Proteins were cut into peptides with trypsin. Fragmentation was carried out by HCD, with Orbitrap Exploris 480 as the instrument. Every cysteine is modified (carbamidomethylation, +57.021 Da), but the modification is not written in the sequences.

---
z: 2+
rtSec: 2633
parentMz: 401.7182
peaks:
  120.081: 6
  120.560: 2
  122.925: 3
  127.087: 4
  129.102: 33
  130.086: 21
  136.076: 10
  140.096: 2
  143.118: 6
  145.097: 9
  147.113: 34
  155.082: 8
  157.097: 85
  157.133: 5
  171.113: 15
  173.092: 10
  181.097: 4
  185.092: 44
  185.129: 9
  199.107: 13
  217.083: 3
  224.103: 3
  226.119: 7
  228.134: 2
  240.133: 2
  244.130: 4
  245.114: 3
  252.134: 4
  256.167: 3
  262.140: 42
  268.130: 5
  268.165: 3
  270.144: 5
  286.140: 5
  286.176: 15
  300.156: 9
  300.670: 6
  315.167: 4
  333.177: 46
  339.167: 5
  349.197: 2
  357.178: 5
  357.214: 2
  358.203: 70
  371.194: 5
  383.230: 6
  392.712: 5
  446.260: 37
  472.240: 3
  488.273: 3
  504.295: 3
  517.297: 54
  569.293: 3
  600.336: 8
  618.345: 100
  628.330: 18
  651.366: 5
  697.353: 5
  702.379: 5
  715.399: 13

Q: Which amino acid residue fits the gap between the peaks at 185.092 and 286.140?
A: A residue mass of 101.048, that of threonine (T), matches the observed gap of 101.048.

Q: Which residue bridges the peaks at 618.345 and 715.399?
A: Gap of 97.054 observed, consistent with residue mass 97.053 for proline (P).

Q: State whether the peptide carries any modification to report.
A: The answer is no.

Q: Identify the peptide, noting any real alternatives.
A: SPTALADK (confidence 0.99)

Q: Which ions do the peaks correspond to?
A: 147.113 y(1) +K, 262.140 y(2) +D, 333.177 y(3) +A, 446.260 y(4) +L, 517.297 y(5) +A, 618.345 y(6) +T, 715.399 y(7) +P, 358.203 y(7)^2+, 185.092 b(2) +SP, 286.140 b(3) +T, 357.178 b(4) +A, 129.102 y(1)-18, 130.086 y(1)-17, 244.130 y(2)-18, 245.114 y(2)-17, 315.167 y(3)-18, 600.336 y(6)-18, 300.670 y(6)-18^2+, 349.197 y(7)-18^2+, 268.130 b(3)-18, 339.167 b(4)-18, 157.097 a(2), 392.712 precursor-18^2+, 145.097 int TA-28, 155.082 int TA-18, 157.133 int AL-28, 171.113 int PT-28, 173.092 int TA, 181.097 int PT-18, 185.129 int AL, 199.107 int PT, 252.134 int PTA-18, 256.167 int ALA, 268.165 int TAL-18, 270.144 int PTA, 286.176 int TAL, 300.156 int LAD, 357.214 int TALA, 371.194 int ALAD, 383.230 int PTAL, 569.293 int PTALAD

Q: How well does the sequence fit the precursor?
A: The mass error is -1.7 ppm, as the calculated m/z is 401.7189.